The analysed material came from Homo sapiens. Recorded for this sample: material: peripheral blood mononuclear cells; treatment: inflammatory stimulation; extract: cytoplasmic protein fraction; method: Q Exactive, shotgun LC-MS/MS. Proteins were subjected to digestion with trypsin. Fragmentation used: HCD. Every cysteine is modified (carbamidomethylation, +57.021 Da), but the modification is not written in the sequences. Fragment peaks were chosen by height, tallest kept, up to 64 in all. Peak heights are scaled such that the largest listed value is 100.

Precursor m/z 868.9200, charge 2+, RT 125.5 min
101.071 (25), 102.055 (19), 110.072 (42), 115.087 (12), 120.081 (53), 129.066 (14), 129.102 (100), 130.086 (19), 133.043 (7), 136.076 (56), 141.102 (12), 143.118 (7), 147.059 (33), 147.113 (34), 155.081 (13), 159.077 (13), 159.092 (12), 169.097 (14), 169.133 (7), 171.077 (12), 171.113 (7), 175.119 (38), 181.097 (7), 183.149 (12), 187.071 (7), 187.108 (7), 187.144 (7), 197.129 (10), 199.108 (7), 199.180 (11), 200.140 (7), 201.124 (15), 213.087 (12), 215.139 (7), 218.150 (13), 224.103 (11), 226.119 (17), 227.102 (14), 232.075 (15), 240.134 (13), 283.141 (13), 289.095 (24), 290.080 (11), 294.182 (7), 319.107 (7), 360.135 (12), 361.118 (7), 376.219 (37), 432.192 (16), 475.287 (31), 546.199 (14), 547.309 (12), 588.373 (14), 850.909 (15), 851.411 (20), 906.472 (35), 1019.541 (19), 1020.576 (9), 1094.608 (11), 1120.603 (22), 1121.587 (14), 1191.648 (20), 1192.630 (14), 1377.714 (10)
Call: (carb)-ADMGGAATICSAIVSAAK - 99%
PTMs: carbamylation on the N-terminus; Elemental formula: C70H121N21O26S2; Precursor mass error: +1.2 ppm; Species: Homo sapiens; Residues the ladder does not order: A1-M3, G4-A6, T8-I9, C10-A12, S15-A16
Fragment matches: y1-H2O (129.102), y4 (376.219), y9 (906.472), y1 (147.113), y5 (475.287), y11 (1120.603), y12 (1191.648), y1-NH3 (130.086), internal-ICSA (432.192), y2-NH3 (201.124), y6 (588.373), b6 (546.199), y2 (218.150), y2-H2O (200.140), b3 (361.118), internal-CSA (319.107), C(cam) immonium (133.043)